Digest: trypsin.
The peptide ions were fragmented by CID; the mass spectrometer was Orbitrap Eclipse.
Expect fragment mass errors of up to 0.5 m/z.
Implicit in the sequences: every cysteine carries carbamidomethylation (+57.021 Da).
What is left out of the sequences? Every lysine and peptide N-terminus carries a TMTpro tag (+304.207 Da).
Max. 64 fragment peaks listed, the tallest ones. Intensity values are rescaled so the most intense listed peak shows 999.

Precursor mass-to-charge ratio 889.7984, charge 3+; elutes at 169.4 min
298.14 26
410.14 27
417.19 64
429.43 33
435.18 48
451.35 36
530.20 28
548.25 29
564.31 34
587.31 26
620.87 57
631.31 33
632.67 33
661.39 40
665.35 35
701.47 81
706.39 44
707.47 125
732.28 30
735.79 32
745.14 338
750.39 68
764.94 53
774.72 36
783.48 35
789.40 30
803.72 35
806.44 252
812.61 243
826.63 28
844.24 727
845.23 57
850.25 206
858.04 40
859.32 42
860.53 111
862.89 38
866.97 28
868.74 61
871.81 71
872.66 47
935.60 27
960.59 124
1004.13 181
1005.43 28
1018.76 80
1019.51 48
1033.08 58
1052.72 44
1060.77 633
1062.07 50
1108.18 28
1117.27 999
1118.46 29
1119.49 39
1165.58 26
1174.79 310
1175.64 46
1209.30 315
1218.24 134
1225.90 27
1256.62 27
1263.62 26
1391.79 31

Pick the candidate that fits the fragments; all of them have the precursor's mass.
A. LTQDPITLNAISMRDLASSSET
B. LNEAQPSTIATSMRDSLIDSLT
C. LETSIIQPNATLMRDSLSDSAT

LNEAQPSTIATSMRDSLIDSLT (B). The b and y ion matches total 2 for A, 13 for B and 3 for C.

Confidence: very strong
Interpreted peaks: 1117.27: b18^2, 1060.77: b17^2, 1209.30: b20-H2O^2, 1174.79: b19^2, 812.61: y15^2, 1004.13: y19^2 or b16^2, 1218.24: b20^2, 960.59: b15^2, 860.53: b5, 417.19: y4-H2O, 435.18: y4, 732.28: b4, 548.25: y5, 530.20: y5-H2O